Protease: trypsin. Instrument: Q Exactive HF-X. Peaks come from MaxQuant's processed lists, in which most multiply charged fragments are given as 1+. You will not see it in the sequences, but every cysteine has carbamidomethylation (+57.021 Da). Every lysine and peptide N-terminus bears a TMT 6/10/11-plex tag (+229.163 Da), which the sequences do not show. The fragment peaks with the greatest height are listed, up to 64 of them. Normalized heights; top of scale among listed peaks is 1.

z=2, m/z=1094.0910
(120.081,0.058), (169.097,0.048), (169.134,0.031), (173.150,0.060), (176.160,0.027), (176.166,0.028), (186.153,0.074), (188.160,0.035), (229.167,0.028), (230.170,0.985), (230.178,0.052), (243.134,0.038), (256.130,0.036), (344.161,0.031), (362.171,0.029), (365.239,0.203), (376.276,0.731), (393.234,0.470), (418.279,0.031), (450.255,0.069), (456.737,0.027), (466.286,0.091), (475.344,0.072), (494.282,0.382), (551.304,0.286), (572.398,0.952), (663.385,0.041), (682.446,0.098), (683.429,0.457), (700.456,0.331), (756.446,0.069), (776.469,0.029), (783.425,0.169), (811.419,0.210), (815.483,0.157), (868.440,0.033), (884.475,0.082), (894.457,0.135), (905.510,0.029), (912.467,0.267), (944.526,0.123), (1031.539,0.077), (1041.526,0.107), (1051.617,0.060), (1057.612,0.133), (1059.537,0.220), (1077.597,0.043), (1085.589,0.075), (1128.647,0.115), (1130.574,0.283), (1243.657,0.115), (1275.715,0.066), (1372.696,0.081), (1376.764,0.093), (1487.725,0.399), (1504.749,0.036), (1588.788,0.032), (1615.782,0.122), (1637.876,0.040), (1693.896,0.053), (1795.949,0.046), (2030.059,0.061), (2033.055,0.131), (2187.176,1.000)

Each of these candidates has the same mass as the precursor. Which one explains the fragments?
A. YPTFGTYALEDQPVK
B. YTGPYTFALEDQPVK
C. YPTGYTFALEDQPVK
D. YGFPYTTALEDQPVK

The peptide is YTGPYTFALEDQPVK (B). Counting the matched b and y ions gives 15 for A, 22 for B, 19 for C and 16 for D.

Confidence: 99%
Ion assignments: 120.081 immonium F, 230.170 tag ion, 243.134 internal LE, 256.130 internal TGP, 344.161 internal PYT-H2O, 362.171 internal PYT, 365.239 a1, 376.276 y1, 393.234 b1, 466.286 a2, 475.344 y2, 494.282 b2, 551.304 b3, 572.398 y3, 682.446 y4-H2O, 683.429 y4-NH3, 700.456 y4, 783.425 a5, 811.419 b5, 815.483 y5, 884.475 a6, 894.457 b6-H2O, 912.467 b6, 944.526 y6, 1031.539 a7, 1041.526 b7-H2O, 1057.612 y7, 1059.537 b7, 1128.647 y8, 1130.574 b8, 1243.657 b9, 1275.715 y9, 1372.696 b10, 1376.764 y10, 1487.725 b11, 1615.782 b12, 1693.896 y13, 2187.176 prec